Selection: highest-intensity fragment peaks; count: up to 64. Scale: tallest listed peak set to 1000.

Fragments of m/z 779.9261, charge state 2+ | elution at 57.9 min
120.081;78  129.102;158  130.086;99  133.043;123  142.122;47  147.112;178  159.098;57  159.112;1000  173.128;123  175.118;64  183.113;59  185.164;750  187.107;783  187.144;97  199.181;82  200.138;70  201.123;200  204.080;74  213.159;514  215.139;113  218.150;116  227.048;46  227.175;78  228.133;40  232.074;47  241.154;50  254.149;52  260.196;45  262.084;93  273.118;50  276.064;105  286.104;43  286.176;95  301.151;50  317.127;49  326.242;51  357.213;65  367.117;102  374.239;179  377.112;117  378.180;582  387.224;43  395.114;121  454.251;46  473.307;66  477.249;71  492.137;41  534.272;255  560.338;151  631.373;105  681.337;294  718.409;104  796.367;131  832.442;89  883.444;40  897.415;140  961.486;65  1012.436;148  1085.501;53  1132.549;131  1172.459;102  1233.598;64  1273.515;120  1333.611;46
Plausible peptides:
- IVLTGNENSASVNLK | 99%
Modified residues: none | Calculated mass: 1557.8362 Da | Intensity explained: 32% | Bond coverage: 12 of 14 | Observed mass: 1557.838 Da | Residues the ladder does not order: I1-V2, G5-N6
Fragment matches: [(129.102, "y1-H2O"), (130.086, "y1-NH3"), (147.112, "y1"), (185.164, "a2"), (213.159, "b2"), (260.196, "y2"), (273.118, "internal-TGN"), (301.151, "internal-SVN"), (326.242, "b3"), (357.213, "y3-NH3"), (374.239, "y3"), (473.307, "y4"), (560.338, "y5"), (631.373, "y6"), (718.409, "y7"), (832.442, "y8"), (961.486, "y9"), (1132.549, "y11"), (1233.598, "y12")]
Likely co-fragmented peptide: SVVTC[+57.0215]DTDFGVC[+57.0215]AK (2+, m/z 779.85): b2 187.107, y2 218.150, b3 286.176, y3 378.180, b4 387.224, y4 477.249, y5 534.272, y6 681.337, y7 796.367, y8 897.415, y9 1012.436, y10 1172.459, y11 1273.515

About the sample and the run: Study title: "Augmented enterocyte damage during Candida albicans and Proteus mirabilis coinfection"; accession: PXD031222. Organisms in this study: Candida albicans and Proteus mirabilis HI4320. The sample: strain: HI4320; medium: KBM cell culture medium; treatment: none (unconditioned medium); time: 5 h. Proteins were cut into peptides with trypsin. MS/MS acquired on Q Exactive HF.